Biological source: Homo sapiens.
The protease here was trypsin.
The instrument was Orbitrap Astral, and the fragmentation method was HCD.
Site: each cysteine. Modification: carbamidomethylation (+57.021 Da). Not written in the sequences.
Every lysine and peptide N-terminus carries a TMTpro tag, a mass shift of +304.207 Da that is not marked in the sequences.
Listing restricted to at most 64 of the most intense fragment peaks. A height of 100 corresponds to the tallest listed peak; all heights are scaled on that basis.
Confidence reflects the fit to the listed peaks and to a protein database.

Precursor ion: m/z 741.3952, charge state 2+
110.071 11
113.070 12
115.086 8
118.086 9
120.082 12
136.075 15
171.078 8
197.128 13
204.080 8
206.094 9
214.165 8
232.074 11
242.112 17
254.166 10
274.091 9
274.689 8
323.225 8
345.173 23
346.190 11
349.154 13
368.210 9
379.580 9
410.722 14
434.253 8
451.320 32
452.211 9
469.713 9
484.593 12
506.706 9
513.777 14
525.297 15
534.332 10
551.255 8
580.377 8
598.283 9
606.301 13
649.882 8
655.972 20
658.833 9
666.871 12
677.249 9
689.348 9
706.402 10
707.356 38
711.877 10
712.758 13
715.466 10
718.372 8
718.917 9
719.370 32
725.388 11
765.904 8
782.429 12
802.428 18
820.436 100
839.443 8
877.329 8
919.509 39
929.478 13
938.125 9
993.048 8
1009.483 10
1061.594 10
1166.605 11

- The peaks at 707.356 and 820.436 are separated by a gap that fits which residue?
  Taking the difference yields 113.080, in agreement with leucine or isoleucine (L/I), residue mass 113.084.

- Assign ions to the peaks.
  118.09: y1, 349.15: y3, 434.25: b1, 606.30: b3, 689.35: b4-H2O, 707.36: b4, 802.43: b5-H2O, 820.44: b5, 919.51: b6

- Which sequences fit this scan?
  1. EGDTLVLTCAV (99%)

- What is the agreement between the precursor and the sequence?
  Since the calculated m/z is 741.3957, the error works out to -0.6 ppm.

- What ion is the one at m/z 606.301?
  That's b3 at m/z 606.301, in other words the first 3 residues (EGD), charge 1+.

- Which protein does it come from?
  Cell adhesion molecule 4 (CADM4, Q8NFZ8), residues 237 to 247.